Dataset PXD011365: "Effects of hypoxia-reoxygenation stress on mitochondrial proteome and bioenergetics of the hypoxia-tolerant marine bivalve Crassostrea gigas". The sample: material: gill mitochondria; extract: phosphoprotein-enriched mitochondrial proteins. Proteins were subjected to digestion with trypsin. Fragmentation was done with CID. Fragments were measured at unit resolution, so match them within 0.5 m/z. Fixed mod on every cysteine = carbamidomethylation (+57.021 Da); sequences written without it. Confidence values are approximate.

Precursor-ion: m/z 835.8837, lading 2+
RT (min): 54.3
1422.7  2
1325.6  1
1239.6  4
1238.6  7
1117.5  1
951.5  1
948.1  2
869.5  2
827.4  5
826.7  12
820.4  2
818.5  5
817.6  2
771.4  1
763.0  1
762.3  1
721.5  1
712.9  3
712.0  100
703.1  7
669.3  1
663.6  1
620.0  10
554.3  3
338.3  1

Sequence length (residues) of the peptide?
Residues: 15.

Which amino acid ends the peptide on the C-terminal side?
R, that is, arginine.

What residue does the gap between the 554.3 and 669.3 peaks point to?
The match is aspartate (D): gap 115.0, residue mass 115.0.

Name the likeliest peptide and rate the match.
  FTPSPSGQTVDSEYR | 99%

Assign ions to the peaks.
* 554.3 = y4
* 620.0 = y11++
* 669.3 = y5
* 703.1 = y13-H2O++
* 712.0 = y13++
* 826.7 = precursor-H2O++
* 869.5 = y7
* 1117.5 = b11
* 1238.6 = y11
* 1239.6 = y11 iso1
* 1422.7 = y13

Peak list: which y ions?
y4, y5, y7, y11 and y13.